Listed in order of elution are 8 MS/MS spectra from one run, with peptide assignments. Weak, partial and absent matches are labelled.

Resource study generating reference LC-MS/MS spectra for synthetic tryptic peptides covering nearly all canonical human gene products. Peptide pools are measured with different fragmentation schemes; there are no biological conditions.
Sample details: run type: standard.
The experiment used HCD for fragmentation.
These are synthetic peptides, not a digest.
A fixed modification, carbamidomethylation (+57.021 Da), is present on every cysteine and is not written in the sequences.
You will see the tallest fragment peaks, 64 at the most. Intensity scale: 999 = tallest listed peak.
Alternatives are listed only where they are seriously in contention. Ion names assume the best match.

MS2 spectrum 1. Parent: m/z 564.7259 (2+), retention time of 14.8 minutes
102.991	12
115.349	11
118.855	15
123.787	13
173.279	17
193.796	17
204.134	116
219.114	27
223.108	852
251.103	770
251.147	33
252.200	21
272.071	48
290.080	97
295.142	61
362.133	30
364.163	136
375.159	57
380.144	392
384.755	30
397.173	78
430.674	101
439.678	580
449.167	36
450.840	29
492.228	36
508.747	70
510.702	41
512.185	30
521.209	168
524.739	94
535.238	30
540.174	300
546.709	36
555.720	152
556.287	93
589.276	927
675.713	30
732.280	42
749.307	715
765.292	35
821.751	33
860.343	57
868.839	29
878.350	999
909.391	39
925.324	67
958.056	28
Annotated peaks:
204.134 → y2+ +GK
364.163 → y3+ +C
492.228 → y4+ +Q
589.276 → y5+ +P
295.142 → y5++
749.307 → y6+ +C
375.159 → y6++
878.350 → y7+ +E
439.678 → y7++
521.209 → y8++ +Y
251.103 → b2+ +SY
380.144 → b3+ +E
540.174 → b4+ +C
765.292 → b6+ +PQ
925.324 → b7+ +C
732.280 → y6-NH3+
860.343 → y7-H2O+
430.674 → y7-H2O++
362.133 → b3-H2O+
223.108 → a2+
512.185 → a4+
555.720 → precursor-H2O++
272.071 → int(EC-H2O)
290.080 → int(EC)
Ranking: {"SYECPQCGK": "99%"}
PTMs: only the fixed ones

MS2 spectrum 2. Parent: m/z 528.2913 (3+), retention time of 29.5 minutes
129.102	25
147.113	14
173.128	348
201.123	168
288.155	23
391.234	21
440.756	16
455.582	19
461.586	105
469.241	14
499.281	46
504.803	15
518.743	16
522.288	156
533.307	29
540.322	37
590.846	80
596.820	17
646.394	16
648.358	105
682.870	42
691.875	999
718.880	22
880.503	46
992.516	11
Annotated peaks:
147.113 → y1+ +K
391.234 → y3+ +PF
533.307 → y5+ +AA
646.394 → y6+ +I
880.503 → y8+ +PH
440.756 → y8++
504.803 → y9++ +K
540.322 → y10++ +A
590.846 → y11++ +T
648.358 → y12++ +D
691.875 → y13++ +S
461.586 → y13+++
499.281 → y14+++ +L
201.123 → b2+ +SL
288.155 → b3+ +S
469.241 → b9++
596.820 → b12++ +IAA
718.880 → b14++ +PF
129.102 → y1-H2O+
682.870 → y13-H2O++
173.128 → a2+
522.288 → precursor-H2O+++
Ranking: {"SLSDTAKPHIAAPFK": "99%"}
PTMs: none

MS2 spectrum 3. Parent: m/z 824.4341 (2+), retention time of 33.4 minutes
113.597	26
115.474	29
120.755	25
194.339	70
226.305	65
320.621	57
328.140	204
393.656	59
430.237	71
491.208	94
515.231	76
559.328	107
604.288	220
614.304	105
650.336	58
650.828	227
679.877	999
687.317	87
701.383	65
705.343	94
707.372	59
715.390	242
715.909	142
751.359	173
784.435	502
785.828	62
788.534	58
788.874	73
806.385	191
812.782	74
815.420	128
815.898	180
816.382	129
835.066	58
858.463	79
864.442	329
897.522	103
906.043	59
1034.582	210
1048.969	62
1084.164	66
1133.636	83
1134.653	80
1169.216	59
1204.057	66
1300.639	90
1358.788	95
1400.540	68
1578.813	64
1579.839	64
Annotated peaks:
559.328 → y5+
784.435 → y7+ +PQ
897.522 → y8+ +L
1034.582 → y9+ +H
1133.636 → y10+ +V
679.877 → y13++ +PGA
715.390 → y14++ +A
515.231 → b6+
614.304 → b7+ +V
751.359 → b8+ +H
864.442 → b9+ +L
815.420 → precursor-H2O++
Ranking: {"SMAPGAVHLPQPVSTR": "90%"}
PTMs: none

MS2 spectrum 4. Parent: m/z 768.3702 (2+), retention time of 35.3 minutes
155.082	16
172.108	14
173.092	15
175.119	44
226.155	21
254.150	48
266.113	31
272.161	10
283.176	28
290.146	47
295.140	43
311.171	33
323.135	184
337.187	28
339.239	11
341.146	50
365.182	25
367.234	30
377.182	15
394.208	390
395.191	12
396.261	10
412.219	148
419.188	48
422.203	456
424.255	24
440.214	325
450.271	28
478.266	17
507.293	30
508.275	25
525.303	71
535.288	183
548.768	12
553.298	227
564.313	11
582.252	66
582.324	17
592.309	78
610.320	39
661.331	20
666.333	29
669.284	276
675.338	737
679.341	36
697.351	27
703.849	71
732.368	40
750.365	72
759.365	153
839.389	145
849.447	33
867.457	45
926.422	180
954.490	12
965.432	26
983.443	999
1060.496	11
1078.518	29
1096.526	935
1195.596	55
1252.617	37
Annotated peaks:
175.119 → y1+ +R
290.146 → y2+ +D
419.188 → y3+ +E
582.252 → y4+ +Y
669.284 → y5+ +S
839.389 → y7+ +AV
926.422 → y8+ +S
983.443 → y9+ +G
1096.526 → y10+ +L
548.768 → y10++
1195.596 → y11+ +V
1252.617 → y12+ +G
675.338 → y13++ +P
703.849 → y14++ +G
341.146 → b4+
440.214 → b5+ +V
553.298 → b6+ +L
610.320 → b7+ +G
697.351 → b8+ +S
867.457 → b10+ +AV
954.490 → b11+ +S
965.432 → y9-H2O+
1078.518 → y10-H2O+
666.333 → y13-H2O++
266.113 → b3-H2O+
323.135 → b4-H2O+
422.203 → b5-H2O+
535.288 → b6-H2O+
592.309 → b7-H2O+
679.341 → b8-H2O+
849.447 → b10-H2O+
412.219 → a5+
525.303 → a6+
582.324 → a7+
759.365 → precursor-H2O++
155.082 → int(GP)
254.150 → int(PGV)
311.171 → int(GPGV)
367.234 → int(PGVL)
424.255 → int(PGVLG)
Ranking: {"EGPGVLGSAVSYEDR": "99%"}
PTMs: none

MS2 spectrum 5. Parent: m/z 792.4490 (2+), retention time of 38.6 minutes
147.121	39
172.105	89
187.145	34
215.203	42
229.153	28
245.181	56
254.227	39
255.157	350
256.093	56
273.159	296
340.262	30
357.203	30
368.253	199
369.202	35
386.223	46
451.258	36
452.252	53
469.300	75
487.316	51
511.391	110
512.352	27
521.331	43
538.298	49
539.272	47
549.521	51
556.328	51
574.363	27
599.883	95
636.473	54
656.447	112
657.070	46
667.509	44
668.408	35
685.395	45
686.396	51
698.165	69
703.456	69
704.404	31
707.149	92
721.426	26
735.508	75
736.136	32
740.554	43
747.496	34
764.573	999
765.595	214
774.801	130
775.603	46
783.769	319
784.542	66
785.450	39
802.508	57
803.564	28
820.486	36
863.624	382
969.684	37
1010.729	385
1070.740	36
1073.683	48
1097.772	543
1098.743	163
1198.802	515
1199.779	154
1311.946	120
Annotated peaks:
256.093 → b3-NH3+
Ranking: {"NGTLTSFVPRPGPLK": "60%", "another sequence or form": "40%"}

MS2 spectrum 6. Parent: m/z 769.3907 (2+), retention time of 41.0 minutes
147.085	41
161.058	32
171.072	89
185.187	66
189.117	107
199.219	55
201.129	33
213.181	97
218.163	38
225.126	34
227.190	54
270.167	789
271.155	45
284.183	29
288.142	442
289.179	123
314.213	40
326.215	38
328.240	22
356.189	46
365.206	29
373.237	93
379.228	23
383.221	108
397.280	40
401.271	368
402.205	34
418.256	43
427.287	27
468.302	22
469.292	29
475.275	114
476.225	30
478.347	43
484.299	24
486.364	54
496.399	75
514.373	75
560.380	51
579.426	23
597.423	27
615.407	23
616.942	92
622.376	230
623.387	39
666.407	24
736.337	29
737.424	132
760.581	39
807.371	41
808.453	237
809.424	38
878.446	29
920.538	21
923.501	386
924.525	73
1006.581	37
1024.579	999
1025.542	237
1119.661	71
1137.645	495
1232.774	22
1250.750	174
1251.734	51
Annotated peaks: nothing assigned
Ranking: {"STVLLTDADFGEAAK": "60%", "another sequence or form": "40%"}

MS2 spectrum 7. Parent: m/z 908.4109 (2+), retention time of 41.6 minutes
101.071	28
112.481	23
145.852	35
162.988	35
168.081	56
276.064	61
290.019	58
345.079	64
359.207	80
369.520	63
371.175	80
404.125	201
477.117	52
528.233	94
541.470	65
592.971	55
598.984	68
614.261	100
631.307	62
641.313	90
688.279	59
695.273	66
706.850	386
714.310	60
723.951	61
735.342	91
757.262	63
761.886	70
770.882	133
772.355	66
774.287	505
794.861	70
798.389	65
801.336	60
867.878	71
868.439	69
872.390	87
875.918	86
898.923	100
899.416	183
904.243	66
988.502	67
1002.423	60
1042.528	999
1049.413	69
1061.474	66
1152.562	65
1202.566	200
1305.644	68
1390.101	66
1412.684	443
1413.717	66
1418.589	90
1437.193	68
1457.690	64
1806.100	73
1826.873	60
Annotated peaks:
735.342 → y6+
1042.528 → y9+ +PPL
1202.566 → y10+ +C
1412.684 → y12+ +PL
706.850 → y12++
770.882 → y13++ +Q
276.064 → b2+ +DC
404.125 → b3+ +Q
614.261 → b5+ +PL
774.287 → b6+ +C
761.886 → y13-H2O++
757.262 → b6-NH3+
899.416 → precursor-H2O++
371.175 → int(PLC)
101.071 → immonium Q
Ranking: {"DCQPLCPPLTGSWER": "90%"}
PTMs: only the fixed ones

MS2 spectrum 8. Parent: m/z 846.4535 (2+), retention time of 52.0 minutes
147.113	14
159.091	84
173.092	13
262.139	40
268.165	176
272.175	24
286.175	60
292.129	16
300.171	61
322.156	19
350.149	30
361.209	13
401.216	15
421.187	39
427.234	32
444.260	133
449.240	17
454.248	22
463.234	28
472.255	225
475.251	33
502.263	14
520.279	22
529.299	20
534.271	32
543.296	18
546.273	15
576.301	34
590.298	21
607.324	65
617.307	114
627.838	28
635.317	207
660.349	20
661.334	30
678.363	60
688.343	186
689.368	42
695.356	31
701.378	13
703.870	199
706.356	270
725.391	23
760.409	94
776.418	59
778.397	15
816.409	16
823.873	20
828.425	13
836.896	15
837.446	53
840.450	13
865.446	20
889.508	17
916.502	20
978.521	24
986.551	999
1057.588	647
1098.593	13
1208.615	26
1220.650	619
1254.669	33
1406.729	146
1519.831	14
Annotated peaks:
147.113 → y1+ +K
262.139 → y2+ +D
361.209 → y3+ +V
475.251 → y4+ +N
576.301 → y5+ +T
776.418 → y7+ +SL
889.508 → y8+ +L
986.551 → y9+ +P
1057.588 → y10+ +A
529.299 → y10++
1220.650 → y11+ +Y
1406.729 → y12+ +W
703.870 → y12++
1519.831 → y13+ +L
760.409 → y13++
173.092 → b2+ +AT
286.175 → b3+ +L
472.255 → b4+ +W
635.317 → b5+ +Y
706.356 → b6+ +A
916.502 → b8+ +PL
695.356 → y12-NH3++
268.165 → b3-H2O+
454.248 → b4-H2O+
617.307 → b5-H2O+
688.343 → b6-H2O+
1098.593 → b10-H2O+
444.260 → a4+
607.324 → a5+
678.363 → a6+
837.446 → precursor-H2O++
272.175 → int(LW-CO)
300.171 → int(LW)
322.156 → int(WY-CO)
350.149 → int(WY)
401.216 → int(TLW)
421.187 → int(WYA)
463.234 → int(LWY)
534.271 → int(LWYA)
159.091 → immonium W
Ranking: {"ATLWYAPLSLTNVDK": "99%"}
PTMs: none